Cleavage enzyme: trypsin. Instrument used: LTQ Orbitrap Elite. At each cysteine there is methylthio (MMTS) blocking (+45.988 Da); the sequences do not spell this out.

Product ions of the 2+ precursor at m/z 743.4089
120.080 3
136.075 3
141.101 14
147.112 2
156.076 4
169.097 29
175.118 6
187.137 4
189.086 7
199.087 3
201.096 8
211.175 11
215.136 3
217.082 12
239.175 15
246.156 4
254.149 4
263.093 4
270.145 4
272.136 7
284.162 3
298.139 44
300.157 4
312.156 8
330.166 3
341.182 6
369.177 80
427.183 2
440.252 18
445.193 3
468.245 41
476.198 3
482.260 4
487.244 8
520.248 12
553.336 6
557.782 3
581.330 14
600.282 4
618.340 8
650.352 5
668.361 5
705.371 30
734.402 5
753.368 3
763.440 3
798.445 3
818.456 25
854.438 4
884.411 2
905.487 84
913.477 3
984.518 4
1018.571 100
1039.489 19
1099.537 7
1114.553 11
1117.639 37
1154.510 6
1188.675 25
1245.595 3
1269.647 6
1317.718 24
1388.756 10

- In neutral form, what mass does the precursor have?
  Mass (neutral) 1484.803 Da, computed as (m/z − 1.00728) × 2.

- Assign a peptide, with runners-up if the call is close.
  PAEAVLSLSMQLAR - 0.99

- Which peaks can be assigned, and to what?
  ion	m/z
y(1)	175.12
y(2)	246.16
y(5)	618.34
y(6)	705.37
y(7)	818.46
y(8)	905.49
y(9)	1018.57
y(10)	1117.64
y(11)	1188.68
y(12)	1317.72
y(13)	1388.76
b(2)	169.10
b(3)	298.14
b(4)	369.18
b(5)	468.25
b(6)	581.33
b(7)	668.36
b(7)-H2O	650.35
b(8)-H2O	763.44
a(2)	141.10
a(3)	270.15
a(4)	341.18
a(5)	440.25
a(6)	553.34
prec-H2O^2	734.40
int EAV	300.16

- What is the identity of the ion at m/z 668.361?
  At m/z 668.361: b(7), corresponding to the first 7 residues (PAEAVLS), charge 1+.

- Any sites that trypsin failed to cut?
  No missed sites.

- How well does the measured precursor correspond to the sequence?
  Theoretical m/z = 743.4083, thus error = +0.8 ppm.